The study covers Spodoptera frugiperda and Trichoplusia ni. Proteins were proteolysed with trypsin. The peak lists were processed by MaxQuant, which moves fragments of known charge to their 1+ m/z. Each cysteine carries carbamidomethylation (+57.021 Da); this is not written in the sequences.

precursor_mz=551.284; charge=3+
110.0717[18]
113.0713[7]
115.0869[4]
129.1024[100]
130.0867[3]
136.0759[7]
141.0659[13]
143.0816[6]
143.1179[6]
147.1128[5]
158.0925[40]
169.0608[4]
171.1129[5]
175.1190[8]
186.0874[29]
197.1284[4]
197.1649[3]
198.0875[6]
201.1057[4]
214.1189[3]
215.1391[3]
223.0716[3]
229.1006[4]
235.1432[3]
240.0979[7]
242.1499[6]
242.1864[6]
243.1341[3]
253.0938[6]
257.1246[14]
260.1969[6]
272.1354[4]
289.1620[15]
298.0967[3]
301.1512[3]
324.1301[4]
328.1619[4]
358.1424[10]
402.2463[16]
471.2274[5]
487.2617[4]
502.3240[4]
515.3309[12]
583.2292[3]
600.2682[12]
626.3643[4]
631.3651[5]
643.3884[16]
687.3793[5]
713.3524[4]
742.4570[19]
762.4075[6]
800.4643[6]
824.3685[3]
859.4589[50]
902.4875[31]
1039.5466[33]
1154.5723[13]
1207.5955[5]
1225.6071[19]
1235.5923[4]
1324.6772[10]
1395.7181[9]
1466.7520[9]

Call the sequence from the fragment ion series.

Precursor m/z 551.284 at 3+ works out to 1650.830 Da neutral mass.

From the C-terminus, the y series, with water plus one proton (19.018) as its origin:
y1 175.1190: +156.1012 = R
y(n) 289.1620: +114.0430 = perhaps N, or G + G
y(n) 402.2463: +113.0843 = L/I
y(n) 515.3309: +113.0846 = L/I
y(n) 643.3884: +128.0575 = Q
y(n) 742.4570: +99.0686 = V
y(n) 902.4875: +160.0305 = C(+57.02)
y(n) 1039.5466: +137.0591 = H
y(n) 1154.5723: +115.0257 = D
y(n) 1225.6071: +71.0348 = A
y(n) 1324.6772: +99.0701 = V
y(n) 1395.7181: +71.0409 = A
y(n) 1466.7520: +71.0339 = A
Last y ion to MH+: 185.09 = a gap, perhaps A + N, or G + Q

b series, N-terminal end first, starting from the mass of a proton (1.007):
b2 186.0874: +185.0801 = a gap, perhaps A + N, or G + Q
b3 257.1246: +71.0372 = A
b4 328.1619: +71.0373 = A

Together the steps give [185.0801 Da]AAVADHCVQLL[114.0430 Da]R, with each open stretch written as its mass. Mass does not tell L from I, so L stands for either.

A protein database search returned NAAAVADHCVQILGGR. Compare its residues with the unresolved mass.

NA weighs 185.080, for the gap of 185.0801.
GG weighs 114.043, for the gap of 114.0430.
Whole peptide: calculated 1650.826 Da, measured 1650.830.

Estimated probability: 99%
Peaks accounted for:
175.1190 → y1
289.1620 → y3
402.2463 → y4
515.3309 → y5
643.3884 → y6
742.4570 → y7
902.4875 → y8
1039.5466 → y9
1154.5723 → y10
1225.6071 → y11
1324.6772 → y12
1395.7181 → y13
1466.7520 → y14
186.0874 → b2
257.1246 → b3
328.1619 → b4
272.1354 → y3-NH3
626.3643 → y6-NH3
1207.5955 → y11-H2O
169.0608 → b2-NH3
240.0979 → b3-NH3
158.0925 → a2
115.0869 → internal-AA-CO
143.0816 → internal-AA
143.1179 → internal-AV-CO
171.1129 → internal-AV
214.1189 → internal-AAA
242.1499 → internal-QI
253.0938 → internal-DH
298.0967 → internal-HC
324.1301 → internal-ADH
110.0717 → Imm-H